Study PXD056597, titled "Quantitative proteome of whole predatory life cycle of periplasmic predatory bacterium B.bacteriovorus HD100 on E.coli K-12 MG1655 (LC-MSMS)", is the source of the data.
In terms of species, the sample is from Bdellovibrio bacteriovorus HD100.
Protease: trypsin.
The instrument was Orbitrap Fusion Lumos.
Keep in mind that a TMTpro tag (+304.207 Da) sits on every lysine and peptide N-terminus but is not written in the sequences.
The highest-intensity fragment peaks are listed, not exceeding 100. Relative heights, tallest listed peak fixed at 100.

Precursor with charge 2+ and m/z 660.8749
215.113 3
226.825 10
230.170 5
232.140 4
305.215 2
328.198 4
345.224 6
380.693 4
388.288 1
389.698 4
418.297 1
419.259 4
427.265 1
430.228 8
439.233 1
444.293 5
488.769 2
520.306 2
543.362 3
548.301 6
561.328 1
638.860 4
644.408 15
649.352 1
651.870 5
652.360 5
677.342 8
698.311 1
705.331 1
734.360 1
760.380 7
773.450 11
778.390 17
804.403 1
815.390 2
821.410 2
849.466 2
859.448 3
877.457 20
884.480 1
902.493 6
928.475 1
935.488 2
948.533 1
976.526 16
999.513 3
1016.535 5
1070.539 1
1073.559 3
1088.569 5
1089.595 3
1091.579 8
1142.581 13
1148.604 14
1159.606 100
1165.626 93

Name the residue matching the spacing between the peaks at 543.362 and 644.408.
Delta = 101.046; match: threonine (T) (residue mass 101.048).

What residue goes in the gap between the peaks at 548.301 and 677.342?
Gap: 129.041 | Match: glutamate (E) | Residue mass: 129.043

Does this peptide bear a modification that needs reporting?
No modifications to list.

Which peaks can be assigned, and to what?
877.46,b5
778.39,b4
976.53,b6
644.41,y6
773.45,y7
677.34,b3
760.38,b4-18
548.30,b2
902.49,y8
345.22,y3
652.36,prec-17(2+)
651.87,prec-18(2+)
444.29,y4
232.14,y2
328.20,y3-17
419.26,b1
215.11,y2-17
543.36,y5
859.45,b5-18
849.47,a5
305.22,intact tag
520.31,a2
948.53,a6
884.48,y8-18
649.35,a3
427.27,y4-17

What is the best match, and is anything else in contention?
1. NEETVVIGR (confidence 0.99)

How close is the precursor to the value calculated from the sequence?
The expected m/z is 660.8758, making the error -1.3 ppm.